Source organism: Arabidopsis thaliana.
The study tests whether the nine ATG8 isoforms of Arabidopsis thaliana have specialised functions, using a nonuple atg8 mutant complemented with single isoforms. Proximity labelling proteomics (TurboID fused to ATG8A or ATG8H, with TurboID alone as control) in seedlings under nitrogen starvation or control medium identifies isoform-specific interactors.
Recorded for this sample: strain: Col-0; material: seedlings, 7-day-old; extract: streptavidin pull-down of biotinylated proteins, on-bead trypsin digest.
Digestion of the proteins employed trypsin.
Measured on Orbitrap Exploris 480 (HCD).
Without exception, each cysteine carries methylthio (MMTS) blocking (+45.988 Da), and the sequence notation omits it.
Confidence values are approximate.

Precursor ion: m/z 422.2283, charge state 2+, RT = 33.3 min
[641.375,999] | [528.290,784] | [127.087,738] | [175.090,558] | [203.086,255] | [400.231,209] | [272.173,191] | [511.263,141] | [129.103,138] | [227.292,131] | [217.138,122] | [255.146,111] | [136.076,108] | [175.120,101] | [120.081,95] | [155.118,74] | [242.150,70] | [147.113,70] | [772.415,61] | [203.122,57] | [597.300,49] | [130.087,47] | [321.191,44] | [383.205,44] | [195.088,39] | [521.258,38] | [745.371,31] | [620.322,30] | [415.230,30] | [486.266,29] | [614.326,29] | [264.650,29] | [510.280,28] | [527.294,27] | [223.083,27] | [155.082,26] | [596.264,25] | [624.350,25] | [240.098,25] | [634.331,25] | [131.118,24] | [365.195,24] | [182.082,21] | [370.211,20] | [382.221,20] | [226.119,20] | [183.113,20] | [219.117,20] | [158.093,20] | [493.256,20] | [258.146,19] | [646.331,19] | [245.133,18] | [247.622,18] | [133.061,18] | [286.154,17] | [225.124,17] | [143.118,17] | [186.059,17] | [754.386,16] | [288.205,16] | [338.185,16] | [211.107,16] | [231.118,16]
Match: AMIQQPR 99%
Molecular formula: C35H62N12O10S
Calculated monoisotopic mass: 842.4433 Da
Precursor mass error: -1.4 ppm
Explained intensity: 63%
Backbone bonds with an ion: 6 of 6
Stretches of unproven order: none
Assigned peaks: 641.375 is y5, 528.290 is y4, 175.090 is a2, 203.086 is b2, 400.231 is y3, 272.173 is y2, 511.263 is y4-17, 217.138 is int. MI-28, 255.146 is y2-17, 175.120 is y1, 242.150 is int. IQ, 772.415 is y6, 321.191 is y5^2, 383.205 is y3-17, 264.650 is y4^2, 510.280 is y4-18, 624.350 is y5-17, 370.211 is int. IQQ, 382.221 is y3-18, 226.119 is int. QP, 158.093 is y1-17, 245.133 is int. MI